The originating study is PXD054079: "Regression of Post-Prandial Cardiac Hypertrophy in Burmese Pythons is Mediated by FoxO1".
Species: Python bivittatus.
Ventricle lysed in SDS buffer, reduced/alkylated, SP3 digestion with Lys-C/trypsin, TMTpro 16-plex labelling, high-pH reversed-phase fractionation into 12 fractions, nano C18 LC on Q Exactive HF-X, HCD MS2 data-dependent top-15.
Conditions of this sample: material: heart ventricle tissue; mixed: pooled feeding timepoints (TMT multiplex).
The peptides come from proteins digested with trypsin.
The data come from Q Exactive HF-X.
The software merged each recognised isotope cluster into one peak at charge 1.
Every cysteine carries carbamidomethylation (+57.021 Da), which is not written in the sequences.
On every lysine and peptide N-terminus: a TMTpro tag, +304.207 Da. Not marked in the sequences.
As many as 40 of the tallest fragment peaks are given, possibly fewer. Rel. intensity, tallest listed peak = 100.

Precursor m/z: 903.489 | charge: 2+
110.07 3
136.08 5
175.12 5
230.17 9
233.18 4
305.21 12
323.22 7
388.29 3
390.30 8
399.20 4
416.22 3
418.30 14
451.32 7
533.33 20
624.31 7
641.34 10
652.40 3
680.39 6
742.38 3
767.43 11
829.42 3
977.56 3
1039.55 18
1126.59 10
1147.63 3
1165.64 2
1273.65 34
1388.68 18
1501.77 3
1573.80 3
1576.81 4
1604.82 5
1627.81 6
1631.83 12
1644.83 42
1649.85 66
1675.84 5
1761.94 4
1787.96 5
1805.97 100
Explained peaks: y1 +R = 175.12 | y4 +GPS = 416.22 | y6 +PQ = 641.34 | y7 +T = 742.38 | y8 +S = 829.42 | y10 +PL = 1039.55 | y11 +S = 1126.59 | y12 +F = 1273.65 | y13 +D = 1388.68 | b1 +I = 418.30 | b2 +D = 533.33 | b3 +F = 680.39 | b4 +S = 767.43 | b6 +PL = 977.56 | b8 +ST = 1165.64 | y4-NH3 = 399.20 | y6-NH3 = 624.31 | b8-H2O = 1147.63 | a1 = 390.30 | a3 = 652.40 | parent = 1805.97 | cleaved tag = 305.21
Call: IDFSPLSTPQGPSR
ID confidence: 0.99
Other candidates: none close
Modifications: only the fixed ones; Molecular formula: C74[13C]7H129N19[15N]2O25; Calculated monoisotopic mass: 1804.9644 Da; Matched intensity: 61%; Backbone bonds with an ion: 9 of 13; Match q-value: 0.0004; Protein: Rab3 GTPase-activating protein non-catalytic subunit (RAB3GAP2, A0A9F5IRE1); Residues: 175-188; Species: Python bivittatus; Observed mass: 1804.963 Da